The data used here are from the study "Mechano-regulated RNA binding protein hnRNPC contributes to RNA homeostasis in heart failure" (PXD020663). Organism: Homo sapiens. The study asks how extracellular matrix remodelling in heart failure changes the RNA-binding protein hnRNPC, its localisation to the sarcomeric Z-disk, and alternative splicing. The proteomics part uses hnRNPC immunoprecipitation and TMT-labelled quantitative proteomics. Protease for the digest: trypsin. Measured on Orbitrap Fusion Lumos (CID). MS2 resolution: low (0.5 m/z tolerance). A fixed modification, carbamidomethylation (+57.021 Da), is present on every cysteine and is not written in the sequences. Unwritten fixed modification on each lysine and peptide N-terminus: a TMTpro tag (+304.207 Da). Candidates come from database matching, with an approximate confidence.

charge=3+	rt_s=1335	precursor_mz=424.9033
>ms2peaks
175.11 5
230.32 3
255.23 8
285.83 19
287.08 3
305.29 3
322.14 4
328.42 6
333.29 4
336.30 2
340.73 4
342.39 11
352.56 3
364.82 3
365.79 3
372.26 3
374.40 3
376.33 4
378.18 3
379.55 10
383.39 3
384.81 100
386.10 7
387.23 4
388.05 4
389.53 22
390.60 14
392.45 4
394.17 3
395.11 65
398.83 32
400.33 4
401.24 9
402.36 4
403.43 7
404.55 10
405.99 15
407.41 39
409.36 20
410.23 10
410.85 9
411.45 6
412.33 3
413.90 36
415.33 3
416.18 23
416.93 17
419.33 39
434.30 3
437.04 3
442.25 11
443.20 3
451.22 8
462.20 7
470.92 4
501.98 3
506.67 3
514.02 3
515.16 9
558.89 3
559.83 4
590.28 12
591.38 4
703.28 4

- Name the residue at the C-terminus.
  Arginine (R).

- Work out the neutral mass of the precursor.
  Mass (neutral) 1271.688 Da, computed as (m/z − 1.00728) × 3.

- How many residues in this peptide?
  Residues: 8.

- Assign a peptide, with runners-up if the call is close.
    HQLQEASR (strong)

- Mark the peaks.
  175.11 y1+, 462.20 y4+, 590.28 y5+, 703.28 y6+, 416.18 y7++, 442.25 b1+, 285.83 b2++, 342.39 b3++, 407.41 y7-H2O++, 419.33 p-H2O+++, 443.20 b1+ isotope, 591.38 y5+ isotope

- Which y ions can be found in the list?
  y1, y4, y5, y6 and y7.

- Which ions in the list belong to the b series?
  b1, b2 and b3.

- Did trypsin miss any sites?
  Count: 0.

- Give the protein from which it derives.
  Clustered mitochondria protein homolog (CLUH, O75153), residues 1264 to 1271.